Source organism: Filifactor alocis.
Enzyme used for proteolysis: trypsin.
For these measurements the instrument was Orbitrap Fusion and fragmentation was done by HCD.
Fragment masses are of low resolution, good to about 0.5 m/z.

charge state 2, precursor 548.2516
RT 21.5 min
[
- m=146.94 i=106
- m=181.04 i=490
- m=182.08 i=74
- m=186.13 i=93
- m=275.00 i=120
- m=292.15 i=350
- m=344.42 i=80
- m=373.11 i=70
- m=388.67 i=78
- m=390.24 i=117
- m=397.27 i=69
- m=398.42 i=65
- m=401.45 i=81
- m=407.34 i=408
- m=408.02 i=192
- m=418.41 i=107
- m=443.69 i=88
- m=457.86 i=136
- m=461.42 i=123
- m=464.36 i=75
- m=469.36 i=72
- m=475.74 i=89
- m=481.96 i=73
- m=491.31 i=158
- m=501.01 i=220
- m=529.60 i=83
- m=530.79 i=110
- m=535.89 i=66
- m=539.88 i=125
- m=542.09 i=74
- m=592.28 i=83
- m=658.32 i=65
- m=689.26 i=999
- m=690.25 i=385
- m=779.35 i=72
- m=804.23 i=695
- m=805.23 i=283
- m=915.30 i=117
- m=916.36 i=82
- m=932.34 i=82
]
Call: YQDPTTNEK
Match probability: 99%
Molecular formula: C46H70N12O19
Intensity explained: 58%
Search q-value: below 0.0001
Precursor neutral mass: 1094.489 Da
What each peak is:
m/z 146.94: y1
m/z 390.24: y3
m/z 491.31: y4
m/z 592.28: y5
m/z 689.26: y6
m/z 804.23: y7
m/z 292.15: b2
m/z 407.34: b3
m/z 373.11: y3-NH3
m/z 457.86: y8-H2O++
m/z 275.00: b2-NH3
m/z 932.34: y8 or b8-NH3
m/z 690.25: y6 13C
m/z 805.23: y7 13C